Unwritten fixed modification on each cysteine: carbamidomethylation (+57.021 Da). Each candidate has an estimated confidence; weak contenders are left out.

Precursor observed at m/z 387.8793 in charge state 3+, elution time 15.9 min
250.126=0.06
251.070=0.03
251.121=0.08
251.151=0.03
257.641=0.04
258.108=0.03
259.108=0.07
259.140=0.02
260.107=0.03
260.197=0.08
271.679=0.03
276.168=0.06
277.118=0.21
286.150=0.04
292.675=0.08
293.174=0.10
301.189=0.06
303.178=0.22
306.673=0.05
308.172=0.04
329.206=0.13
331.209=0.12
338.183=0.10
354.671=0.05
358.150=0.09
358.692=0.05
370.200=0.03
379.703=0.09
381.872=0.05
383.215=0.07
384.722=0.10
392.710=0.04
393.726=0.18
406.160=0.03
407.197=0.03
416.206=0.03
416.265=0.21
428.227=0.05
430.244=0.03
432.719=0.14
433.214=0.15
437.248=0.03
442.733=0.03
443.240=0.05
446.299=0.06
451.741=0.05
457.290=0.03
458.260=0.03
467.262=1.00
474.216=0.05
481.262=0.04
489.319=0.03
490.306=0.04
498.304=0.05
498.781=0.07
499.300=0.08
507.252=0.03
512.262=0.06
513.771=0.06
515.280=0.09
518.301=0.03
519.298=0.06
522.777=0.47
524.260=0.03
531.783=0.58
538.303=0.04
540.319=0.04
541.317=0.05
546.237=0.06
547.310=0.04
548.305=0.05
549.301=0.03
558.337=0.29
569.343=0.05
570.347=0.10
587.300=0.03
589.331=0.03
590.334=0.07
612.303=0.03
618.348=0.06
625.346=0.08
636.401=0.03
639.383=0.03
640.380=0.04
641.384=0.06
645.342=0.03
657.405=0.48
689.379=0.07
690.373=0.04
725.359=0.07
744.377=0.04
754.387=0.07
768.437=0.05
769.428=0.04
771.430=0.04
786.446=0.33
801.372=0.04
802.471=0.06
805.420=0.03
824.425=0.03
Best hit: VEFEVTRGPK [confident, 99%]
Elemental formula: C52H84N14O16
Explained intensity: 47%
Labelled peaks: 259.11: internal EF-H2O, 277.12: internal EF, 301.19: y3, 329.21: y6^2, 384.72: y7-H2O^2, 393.73: y7^2, 406.16: internal EFE, 457.29: y4, 458.26: y8-H2O^2, 467.26: y8^2, 522.78: y9-H2O^2, 531.78: y9^2, 558.34: y5, 640.38: y6-NH3, 657.41: y6, 768.44: y7-H2O, 769.43: y7-NH3, 786.45: y7

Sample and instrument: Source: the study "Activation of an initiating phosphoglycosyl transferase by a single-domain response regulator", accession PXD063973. Sample species: Myxococcus xanthus DK 1622. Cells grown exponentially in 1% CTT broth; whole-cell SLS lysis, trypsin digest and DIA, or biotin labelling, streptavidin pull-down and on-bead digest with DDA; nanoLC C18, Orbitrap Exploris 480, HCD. Recorded for this sample: strain: DK1622 background; material: cells. Digested with trypsin. Instrument = Orbitrap Exploris 480; fragmentation = HCD.